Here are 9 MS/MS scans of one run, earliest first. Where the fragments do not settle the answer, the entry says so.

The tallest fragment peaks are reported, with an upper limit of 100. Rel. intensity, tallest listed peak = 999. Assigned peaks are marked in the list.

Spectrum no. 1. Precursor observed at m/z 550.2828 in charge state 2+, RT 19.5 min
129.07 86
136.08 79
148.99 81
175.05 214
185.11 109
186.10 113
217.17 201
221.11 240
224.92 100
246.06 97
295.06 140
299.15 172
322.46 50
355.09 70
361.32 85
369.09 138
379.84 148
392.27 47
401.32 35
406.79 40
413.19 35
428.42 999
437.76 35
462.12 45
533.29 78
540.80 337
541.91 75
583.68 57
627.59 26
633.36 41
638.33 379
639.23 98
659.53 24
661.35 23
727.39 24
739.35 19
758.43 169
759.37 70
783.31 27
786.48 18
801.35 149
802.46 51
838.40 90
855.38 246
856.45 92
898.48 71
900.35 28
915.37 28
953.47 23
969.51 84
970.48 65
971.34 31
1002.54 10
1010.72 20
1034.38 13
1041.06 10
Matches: unidentified
Neutral mass: 1098.551 Da

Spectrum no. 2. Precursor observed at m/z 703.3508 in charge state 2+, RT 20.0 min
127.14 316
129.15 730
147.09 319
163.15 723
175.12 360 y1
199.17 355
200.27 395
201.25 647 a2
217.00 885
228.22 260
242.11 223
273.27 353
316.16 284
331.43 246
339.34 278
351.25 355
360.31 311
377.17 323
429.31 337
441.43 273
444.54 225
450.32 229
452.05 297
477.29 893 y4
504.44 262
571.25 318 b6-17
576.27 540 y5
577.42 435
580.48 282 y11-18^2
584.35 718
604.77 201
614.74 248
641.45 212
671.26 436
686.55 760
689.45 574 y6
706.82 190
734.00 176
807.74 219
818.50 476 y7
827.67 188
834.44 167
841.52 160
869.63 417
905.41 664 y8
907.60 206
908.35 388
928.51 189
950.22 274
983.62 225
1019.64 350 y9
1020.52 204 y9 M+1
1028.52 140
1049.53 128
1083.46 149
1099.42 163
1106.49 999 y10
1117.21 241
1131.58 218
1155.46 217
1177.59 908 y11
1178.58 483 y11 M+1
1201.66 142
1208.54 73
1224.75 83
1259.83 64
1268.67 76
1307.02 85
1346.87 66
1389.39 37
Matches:
1. EVASNSELVQSSR: 0.99
Theoretical neutral mass: 1404.6845 Da; Matched intensity: 33%; Protein's organism: Homo sapiens; Neutral mass: 1404.687 Da

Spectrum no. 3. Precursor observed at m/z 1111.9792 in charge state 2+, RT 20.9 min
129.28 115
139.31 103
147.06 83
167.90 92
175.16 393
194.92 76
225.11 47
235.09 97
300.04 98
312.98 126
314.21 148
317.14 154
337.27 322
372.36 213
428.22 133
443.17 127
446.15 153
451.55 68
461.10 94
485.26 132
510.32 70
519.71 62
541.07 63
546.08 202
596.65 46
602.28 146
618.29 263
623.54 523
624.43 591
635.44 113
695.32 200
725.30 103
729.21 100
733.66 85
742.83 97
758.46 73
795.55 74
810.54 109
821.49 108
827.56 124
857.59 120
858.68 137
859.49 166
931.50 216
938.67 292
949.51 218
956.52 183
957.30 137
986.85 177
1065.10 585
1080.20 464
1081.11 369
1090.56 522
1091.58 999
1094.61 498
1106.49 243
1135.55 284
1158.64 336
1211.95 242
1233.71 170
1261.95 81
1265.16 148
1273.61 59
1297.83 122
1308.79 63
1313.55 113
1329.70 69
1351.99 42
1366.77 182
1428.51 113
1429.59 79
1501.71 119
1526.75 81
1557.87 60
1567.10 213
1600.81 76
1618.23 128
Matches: no confident match
Neutral mass: 2221.944 Da

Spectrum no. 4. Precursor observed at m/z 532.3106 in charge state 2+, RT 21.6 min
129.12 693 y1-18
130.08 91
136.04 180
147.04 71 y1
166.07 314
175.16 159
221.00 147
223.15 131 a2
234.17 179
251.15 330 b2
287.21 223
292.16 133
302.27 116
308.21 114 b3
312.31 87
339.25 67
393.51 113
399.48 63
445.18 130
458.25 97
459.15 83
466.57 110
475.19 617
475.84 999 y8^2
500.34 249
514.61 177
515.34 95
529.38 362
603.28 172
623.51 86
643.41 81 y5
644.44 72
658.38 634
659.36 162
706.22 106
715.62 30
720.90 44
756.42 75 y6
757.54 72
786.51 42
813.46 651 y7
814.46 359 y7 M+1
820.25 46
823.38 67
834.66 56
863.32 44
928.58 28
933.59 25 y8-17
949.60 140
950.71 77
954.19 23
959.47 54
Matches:
1. IHGLGWRPK: 0.85
Theoretical neutral mass: 1062.6087 Da; Matched intensity: 38%; Protein's organism: Homo sapiens; Neutral mass: 1062.607 Da

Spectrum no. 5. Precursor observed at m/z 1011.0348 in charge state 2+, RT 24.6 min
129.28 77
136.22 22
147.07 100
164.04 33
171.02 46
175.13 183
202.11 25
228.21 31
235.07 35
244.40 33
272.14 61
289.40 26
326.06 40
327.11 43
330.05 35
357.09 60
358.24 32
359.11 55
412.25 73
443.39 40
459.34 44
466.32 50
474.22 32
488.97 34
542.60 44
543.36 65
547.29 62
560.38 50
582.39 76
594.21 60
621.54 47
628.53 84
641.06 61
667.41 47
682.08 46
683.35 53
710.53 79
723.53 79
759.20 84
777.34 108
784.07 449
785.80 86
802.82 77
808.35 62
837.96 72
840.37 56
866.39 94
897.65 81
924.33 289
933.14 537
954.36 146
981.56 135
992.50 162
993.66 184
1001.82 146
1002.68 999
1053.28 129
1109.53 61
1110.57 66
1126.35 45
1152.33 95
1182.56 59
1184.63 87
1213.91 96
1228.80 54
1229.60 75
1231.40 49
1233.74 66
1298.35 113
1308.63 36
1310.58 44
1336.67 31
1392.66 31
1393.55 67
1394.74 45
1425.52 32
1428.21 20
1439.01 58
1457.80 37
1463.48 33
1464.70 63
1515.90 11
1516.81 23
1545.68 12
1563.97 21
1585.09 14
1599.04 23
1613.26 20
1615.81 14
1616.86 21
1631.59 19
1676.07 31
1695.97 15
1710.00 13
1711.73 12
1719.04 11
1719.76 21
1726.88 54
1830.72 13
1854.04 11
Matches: none found
Neutral mass: 2020.055 Da

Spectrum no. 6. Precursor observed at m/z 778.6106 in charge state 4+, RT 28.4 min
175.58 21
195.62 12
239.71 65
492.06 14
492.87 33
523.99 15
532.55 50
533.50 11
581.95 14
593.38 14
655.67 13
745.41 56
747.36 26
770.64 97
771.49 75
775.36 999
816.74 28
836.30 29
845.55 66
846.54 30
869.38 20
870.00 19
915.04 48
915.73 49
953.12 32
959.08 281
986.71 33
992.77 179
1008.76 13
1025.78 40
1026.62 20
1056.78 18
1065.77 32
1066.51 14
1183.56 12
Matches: no reliable match
Neutral mass: 3110.413 Da

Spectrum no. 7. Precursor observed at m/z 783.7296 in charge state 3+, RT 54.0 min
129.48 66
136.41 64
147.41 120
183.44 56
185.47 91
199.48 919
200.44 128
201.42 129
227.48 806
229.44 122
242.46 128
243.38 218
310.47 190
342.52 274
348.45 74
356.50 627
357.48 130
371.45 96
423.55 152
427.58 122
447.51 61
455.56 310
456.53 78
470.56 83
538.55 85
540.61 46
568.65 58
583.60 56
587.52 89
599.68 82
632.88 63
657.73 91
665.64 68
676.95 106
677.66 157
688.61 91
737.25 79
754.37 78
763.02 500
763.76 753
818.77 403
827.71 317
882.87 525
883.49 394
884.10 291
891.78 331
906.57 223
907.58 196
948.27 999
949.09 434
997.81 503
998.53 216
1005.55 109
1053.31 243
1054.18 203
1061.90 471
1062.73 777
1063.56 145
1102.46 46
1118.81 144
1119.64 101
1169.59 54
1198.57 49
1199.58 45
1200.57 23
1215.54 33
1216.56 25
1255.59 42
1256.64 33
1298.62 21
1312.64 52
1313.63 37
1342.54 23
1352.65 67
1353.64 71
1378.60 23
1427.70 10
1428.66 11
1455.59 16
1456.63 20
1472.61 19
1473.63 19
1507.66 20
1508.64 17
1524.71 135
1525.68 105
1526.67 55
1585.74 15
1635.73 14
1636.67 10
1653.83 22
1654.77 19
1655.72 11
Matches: unidentified
Neutral mass: 2348.167 Da

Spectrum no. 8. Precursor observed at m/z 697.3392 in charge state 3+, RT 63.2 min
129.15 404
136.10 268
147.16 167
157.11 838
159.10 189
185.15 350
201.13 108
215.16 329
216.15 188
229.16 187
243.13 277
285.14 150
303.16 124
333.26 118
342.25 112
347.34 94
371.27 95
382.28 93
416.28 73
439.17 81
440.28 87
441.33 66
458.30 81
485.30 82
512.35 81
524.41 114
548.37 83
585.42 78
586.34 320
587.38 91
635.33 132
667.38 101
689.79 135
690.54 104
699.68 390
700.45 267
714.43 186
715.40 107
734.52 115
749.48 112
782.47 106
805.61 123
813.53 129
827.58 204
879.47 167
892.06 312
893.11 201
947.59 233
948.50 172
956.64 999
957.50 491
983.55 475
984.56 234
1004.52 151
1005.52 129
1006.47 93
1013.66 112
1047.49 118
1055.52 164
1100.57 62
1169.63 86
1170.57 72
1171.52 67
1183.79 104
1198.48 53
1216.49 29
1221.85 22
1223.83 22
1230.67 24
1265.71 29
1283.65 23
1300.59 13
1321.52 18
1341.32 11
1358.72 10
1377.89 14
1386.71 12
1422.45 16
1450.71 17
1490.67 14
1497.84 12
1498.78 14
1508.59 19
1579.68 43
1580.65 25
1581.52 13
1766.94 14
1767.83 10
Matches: no peptide assigned
Neutral mass: 2088.996 Da

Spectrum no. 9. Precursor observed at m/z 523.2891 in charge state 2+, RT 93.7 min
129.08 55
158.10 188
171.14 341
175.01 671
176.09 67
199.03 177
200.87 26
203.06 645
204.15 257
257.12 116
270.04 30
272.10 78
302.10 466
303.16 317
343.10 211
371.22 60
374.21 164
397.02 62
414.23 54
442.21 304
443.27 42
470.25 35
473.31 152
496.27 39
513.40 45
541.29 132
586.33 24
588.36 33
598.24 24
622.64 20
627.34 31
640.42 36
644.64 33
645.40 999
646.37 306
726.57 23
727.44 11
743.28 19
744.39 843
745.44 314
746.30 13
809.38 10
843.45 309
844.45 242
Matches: none found
Neutral mass: 1044.564 Da

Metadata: The sample material stems from Homo sapiens. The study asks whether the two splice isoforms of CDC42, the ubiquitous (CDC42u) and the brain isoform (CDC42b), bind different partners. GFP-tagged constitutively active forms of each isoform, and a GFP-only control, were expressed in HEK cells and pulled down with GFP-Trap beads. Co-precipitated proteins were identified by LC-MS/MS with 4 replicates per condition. Experimental condition: strain: HEK; material: cell lysate; extract: GFP-Trap immunoprecipitation, on-bead trypsin/LysC digest; time: 2 days after transfection. Proteins were cut into peptides with trypsin. Instrument: Orbitrap Fusion, HCD. Fragment m/z values are accurate only to about 0.5.